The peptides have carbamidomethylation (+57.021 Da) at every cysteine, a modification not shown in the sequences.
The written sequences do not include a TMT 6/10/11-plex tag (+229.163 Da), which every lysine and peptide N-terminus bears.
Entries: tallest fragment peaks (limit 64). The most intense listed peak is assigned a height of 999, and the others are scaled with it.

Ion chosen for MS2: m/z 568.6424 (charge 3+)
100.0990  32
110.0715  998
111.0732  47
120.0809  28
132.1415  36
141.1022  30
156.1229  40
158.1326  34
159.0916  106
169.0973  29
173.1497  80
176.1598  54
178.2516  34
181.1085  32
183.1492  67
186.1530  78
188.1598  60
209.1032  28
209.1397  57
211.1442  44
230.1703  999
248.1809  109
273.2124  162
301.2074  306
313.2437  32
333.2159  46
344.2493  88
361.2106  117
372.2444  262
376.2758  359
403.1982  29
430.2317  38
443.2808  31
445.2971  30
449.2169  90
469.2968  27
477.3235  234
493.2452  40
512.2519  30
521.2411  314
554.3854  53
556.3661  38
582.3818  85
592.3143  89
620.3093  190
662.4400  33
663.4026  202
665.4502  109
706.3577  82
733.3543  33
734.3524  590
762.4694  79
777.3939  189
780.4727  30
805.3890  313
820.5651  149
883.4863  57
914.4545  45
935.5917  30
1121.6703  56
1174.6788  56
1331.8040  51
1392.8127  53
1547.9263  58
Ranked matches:
1) MCVNAHVWTK, high
Calculated monoisotopic mass: 1702.9053 Da
Mass error: +0.0 ppm
Intensity explained: 64%
Bonds covered: 9 of 9
From protein: Oxysterol-binding protein-related protein 11 (OSBPL11, Q9BXB4)
Observed mass: 1702.905 Da
Order not fixed by the main ion series: none
Fragment matches: 230.17 = cleaved tag | 110.07 = imm H | 734.35 = b4 | 376.28 = y1 | 521.24 = b2 | 805.39 = b5 | 477.32 = y2 | 663.40 = y3 | 620.31 = b3 | 777.39 = a5 | 361.21 = b1 | 159.09 = imm W | 592.31 = a3 | 706.36 = a4 | 762.47 = y4 | 111.07 = imm H iso1 | 333.22 = a1 | 493.25 = a2 | 181.11 = internal AH-28 | 512.25 = b7-18^2 | 209.10 = internal AH

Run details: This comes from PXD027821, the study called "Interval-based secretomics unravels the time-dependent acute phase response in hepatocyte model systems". This one is from Homo sapiens. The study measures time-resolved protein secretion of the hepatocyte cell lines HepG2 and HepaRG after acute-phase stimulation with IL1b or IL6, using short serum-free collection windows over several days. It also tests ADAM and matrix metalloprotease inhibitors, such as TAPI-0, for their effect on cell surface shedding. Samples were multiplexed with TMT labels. The proteins underwent trypsin digestion. For these measurements the instrument was Q Exactive.